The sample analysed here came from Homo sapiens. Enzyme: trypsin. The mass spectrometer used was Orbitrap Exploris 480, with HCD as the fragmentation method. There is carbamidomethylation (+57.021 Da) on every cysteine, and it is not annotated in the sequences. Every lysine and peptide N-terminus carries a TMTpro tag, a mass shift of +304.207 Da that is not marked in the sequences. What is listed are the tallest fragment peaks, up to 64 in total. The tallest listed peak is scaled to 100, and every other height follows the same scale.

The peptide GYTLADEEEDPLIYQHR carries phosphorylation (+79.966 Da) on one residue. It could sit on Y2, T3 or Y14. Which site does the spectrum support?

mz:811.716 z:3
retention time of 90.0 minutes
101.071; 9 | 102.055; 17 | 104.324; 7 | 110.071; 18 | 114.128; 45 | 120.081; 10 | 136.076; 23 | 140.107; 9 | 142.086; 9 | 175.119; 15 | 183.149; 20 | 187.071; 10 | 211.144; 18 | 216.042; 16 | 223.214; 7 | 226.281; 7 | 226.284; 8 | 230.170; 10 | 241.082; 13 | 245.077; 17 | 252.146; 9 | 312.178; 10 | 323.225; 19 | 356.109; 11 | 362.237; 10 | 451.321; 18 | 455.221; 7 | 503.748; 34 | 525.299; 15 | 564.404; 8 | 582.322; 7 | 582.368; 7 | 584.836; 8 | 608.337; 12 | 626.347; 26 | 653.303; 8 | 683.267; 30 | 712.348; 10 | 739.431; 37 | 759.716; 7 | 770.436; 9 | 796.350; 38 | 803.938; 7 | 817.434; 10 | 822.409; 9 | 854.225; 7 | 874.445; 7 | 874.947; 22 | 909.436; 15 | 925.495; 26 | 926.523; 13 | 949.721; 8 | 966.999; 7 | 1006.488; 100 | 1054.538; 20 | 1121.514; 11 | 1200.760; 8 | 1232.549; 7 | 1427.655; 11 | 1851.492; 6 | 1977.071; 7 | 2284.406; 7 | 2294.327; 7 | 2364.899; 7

GYTLADEEEDPLIY[Phospho]QHR, with Y14 as the site. b4 at 739.431, y5 at 796.350 and y7 at 1006.488 can be explained by Y14 but not by T3. When tested against b4 at 739.431, y5 at 796.350 and y7 at 1006.488, the placement at Y14 holds and the placement at Y2 does not.

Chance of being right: 0.99
Fragment ions:
- y1 +R, 175.119
- y2 +H, 312.178
- y4 +Y[Phospho]Q, 683.267
- y5 +I, 796.350
- y6 +L, 909.436
- y6++, 455.221
- y7 +P, 1006.488
- y7++, 503.748
- y8 +D, 1121.514
- b1 +G, 362.237
- b2 +Y, 525.299
- b3 +T, 626.347
- b4 +L, 739.431
- b6 +AD, 925.495
- b7 +E, 1054.538
- b10 +EED, 1427.655
- y9-H2O, 1232.549
- b3-H2O, 608.337
- internal PL-CO, 183.149
- internal AD, 187.071
- internal PL, 211.144
- internal DE, 245.077
- immonium Q, 101.071
- immonium E, 102.055
- immonium H, 110.071
- immonium Y, 136.076
- immonium Y(ph), 216.042